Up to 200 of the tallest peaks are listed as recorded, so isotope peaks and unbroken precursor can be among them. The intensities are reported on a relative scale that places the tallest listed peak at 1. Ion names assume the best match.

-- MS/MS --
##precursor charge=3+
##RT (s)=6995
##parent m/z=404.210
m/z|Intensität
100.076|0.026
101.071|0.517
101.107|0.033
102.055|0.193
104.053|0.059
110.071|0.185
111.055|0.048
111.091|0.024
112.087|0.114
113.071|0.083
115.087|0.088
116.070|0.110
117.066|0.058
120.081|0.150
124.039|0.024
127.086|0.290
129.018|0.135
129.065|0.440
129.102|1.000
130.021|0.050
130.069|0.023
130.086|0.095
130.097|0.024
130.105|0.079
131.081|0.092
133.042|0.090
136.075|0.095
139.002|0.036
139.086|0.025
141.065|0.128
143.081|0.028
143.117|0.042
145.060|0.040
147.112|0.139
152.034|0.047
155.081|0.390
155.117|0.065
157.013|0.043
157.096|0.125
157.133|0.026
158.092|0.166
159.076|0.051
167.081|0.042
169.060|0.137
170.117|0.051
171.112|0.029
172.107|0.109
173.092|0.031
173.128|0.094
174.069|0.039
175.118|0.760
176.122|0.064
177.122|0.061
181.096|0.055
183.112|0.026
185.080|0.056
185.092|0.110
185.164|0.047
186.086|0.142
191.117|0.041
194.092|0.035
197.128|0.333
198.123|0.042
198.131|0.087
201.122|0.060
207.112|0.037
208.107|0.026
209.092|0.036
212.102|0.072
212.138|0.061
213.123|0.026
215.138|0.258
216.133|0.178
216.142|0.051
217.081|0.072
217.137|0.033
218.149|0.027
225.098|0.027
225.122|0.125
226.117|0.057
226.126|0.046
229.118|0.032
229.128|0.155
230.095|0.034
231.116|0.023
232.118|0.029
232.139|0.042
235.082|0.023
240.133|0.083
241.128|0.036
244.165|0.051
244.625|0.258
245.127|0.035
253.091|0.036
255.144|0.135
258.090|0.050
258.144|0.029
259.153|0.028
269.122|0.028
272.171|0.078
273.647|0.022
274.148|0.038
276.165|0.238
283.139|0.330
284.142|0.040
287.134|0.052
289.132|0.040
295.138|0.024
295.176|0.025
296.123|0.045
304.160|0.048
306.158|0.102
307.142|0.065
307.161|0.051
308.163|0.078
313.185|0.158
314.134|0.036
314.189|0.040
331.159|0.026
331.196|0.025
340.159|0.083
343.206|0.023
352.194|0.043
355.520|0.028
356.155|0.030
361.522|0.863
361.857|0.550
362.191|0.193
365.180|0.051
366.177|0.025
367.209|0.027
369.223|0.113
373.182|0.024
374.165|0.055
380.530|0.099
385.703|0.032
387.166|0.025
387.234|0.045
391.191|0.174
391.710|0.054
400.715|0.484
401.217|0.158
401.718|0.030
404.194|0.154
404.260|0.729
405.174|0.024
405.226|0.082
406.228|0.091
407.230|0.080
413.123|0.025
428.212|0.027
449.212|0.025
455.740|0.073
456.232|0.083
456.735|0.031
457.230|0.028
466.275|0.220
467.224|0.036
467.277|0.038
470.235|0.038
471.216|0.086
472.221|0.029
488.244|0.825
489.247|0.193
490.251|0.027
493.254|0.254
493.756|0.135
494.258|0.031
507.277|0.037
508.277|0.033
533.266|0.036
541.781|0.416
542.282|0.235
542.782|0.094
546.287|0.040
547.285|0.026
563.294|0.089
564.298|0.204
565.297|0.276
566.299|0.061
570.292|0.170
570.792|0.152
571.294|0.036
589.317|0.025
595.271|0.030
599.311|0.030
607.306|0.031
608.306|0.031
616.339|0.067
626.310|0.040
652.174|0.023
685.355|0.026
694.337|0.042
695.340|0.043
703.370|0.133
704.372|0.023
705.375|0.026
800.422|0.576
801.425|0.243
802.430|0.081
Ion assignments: 175.12 [y1 +R] | 304.16 [y2 +E] | 391.19 [y3 +S] | 488.24 [y4 +P] | 244.63 [y4 2+] | 616.34 [y5 +K] | 703.37 [y6 +S] | 800.42 [y7 +P] | 400.72 [y7 2+] | 493.25 [y9 2+ +GQ] | 541.78 [y10 2+ +P] | 361.52 [y10 3+] | 570.29 [y11 2+ +G] | 380.53 [y11 3+] | 129.07 [b2 +AG] | 226.12 [b3 +P] | 283.14 [b4 +G] | 158.09 [y1-NH3] | 287.13 [y2-NH3] | 373.18 [y3-H2O] | 374.17 [y3-NH3] | 470.24 [y4-H2O] | 471.22 [y4-NH3] | 599.31 [y5-NH3] | 685.36 [y6-H2O] | 391.71 [y7-H2O 2+] | 455.74 [y8-H2O 2+] | 456.23 [y8-NH3 2+] | 533.27 [y10-NH3 2+] | 111.06 [b2-H2O] | 208.11 [b3-H2O] | 101.07 [a2] | 198.12 [a3] | 255.14 [a4] | 212.10 [GPG internal] | 295.18 [PSK-H2O internal] | 296.12 [PSE-H2O internal] | 313.19 [PSK internal] | 314.13 [PSE internal] | 340.16 [GPGQ internal] | 467.22 [PGQPS internal] | 626.31 [PSKPSE internal] | 101.11 [K immonium] | 102.06 [E immonium] | 112.09 [R-NH3 immonium] | 130.07 [b2 13C] | 176.12 [y1 13C] | 245.13 [y4 2+ 13C] | 284.14 [b4 13C] | 314.19 [PSK internal 13C] | 361.86 [y10 3+ 13C] | 362.19 [y10 3+ 13C2] | 401.22 [y7 2+ 13C] | 401.72 [y7 2+ 13C2] | 456.74 [y8-NH3 2+ 13C] | 472.22 [y4-NH3 13C] | 489.25 [y4 13C] | 490.25 [y4 13C2] | 493.76 [y9 2+ 13C] | 494.26 [y9 2+ 13C2] | 542.28 [y10 2+ 13C] | 542.78 [y10 2+ 13C2] | 570.79 [y11 2+ 13C] | 571.29 [y11 2+ 13C2] | 704.37 [y6 13C] | 801.43 [y7 13C] | 802.43 [y7 13C2]
Best candidate: AGPGQPSKPSER
Estimated probability: 99%
Elemental formula: C50H83N17O18
Intensity explained: 49%
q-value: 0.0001
Protein match: non-specific serine/threonine protein kinase (bma-unc-22, A0A0K0JSP5)
Protein positions: 1671-1682
Precursor neutral mass: 1209.608 Da
Order not fixed by the main ion series: none

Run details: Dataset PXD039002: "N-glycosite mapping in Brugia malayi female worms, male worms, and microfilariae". Origin (species): Brugia malayi. The enzyme used for digestion was trypsin. Mass spectrometer: Q Exactive.